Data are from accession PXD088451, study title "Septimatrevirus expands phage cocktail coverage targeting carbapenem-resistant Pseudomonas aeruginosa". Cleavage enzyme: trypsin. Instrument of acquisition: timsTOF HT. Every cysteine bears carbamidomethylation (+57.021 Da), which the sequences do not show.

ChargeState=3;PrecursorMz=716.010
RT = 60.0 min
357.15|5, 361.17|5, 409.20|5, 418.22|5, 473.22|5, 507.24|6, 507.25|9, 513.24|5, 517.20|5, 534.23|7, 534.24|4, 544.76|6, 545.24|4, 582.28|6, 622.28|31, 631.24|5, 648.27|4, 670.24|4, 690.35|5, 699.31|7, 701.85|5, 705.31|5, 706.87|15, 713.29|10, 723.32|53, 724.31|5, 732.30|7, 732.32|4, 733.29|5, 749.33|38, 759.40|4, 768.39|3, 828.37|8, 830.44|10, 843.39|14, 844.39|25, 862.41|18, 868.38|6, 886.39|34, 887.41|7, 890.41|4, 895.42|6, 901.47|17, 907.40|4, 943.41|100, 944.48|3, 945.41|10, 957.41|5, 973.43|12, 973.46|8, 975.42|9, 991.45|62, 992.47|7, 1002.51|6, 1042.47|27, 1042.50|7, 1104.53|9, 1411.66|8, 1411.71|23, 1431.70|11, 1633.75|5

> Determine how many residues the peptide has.
Residue count: 19.

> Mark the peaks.
y5: 507.25
y6 +D: 622.28
y7 +T: 723.32
y8 +Y: 886.39
y9 +G: 943.41
y10 +V: 1042.47
b4: 534.23
b5 +N: 648.27
b6 +T: 749.33
b7 +I: 862.41
b8 +E: 991.45
b9 +I: 1104.53
y7-H2O: 705.31
y8-H2O: 868.38
y10-NH3(2+): 513.24
y13-H2O(2+): 690.35
b4-NH3: 517.20
b5-NH3: 631.24
b6-NH3: 732.30
b7-H2O: 844.39
b8-H2O: 973.43
internal NQN: 357.15

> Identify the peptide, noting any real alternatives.
QYNQNTIEIVGYTDSTGSR [high]

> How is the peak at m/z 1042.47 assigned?
The ion y10 accounts for m/z 1042.47: the last 10 residues (VGYTDSTGSR), charge 1+.

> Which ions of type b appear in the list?
b4, b5, b6, b7, b8 and b9.

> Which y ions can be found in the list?
y5, y6, y7, y8, y9 and y10.

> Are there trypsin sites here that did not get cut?
Missed cleavages: none.